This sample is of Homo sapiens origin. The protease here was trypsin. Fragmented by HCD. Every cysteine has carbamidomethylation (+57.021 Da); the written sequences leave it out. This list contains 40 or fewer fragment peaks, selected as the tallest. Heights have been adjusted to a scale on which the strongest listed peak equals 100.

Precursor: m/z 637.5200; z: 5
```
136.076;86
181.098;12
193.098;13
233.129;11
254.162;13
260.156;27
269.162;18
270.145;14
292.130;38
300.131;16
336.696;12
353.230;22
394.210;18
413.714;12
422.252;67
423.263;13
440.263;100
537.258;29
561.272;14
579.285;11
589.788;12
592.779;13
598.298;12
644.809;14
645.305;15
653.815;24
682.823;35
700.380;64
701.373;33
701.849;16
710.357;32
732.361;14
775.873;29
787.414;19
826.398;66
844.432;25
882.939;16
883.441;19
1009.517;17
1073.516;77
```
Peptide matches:
1) RPVSPYSGYNGQLLTSVYQPTEMALM[+15.9949]HK - 0.70
2) RPVSPYSGYNGQLLTSVYQPTEM[+15.9949]ALMHK - 0.30
Species: Homo sapiens
Peak annotations under the best match: 1073.516: y9, 537.258: y9^2, 682.823: y11^2, 732.361: y12^2, 775.873: y13^2, 826.398: y14^2, 882.939: y15^2, 254.162: b2, 353.230: b3, 440.263: b4, 269.162: b5^2, 700.380: b6, 787.414: b7, 394.210: b7^2, 844.432: b8, 561.272: b10^2, 589.788: b11^2, 653.815: b12^2, 710.357: b13^2, 598.298: y5-NH3, 1009.517: y9-CH4SO, 592.779: y10-NH3^2, 422.252: b4-H2O, 260.156: b5-H2O^2, 413.714: b8-H2O^2, 644.809: b12-H2O^2, 645.305: b12-NH3^2, 701.849: b13-NH3^2, 292.130: int. YQ, 300.131: int. NGQ, 136.076: imm Y, 883.441: y15^2+i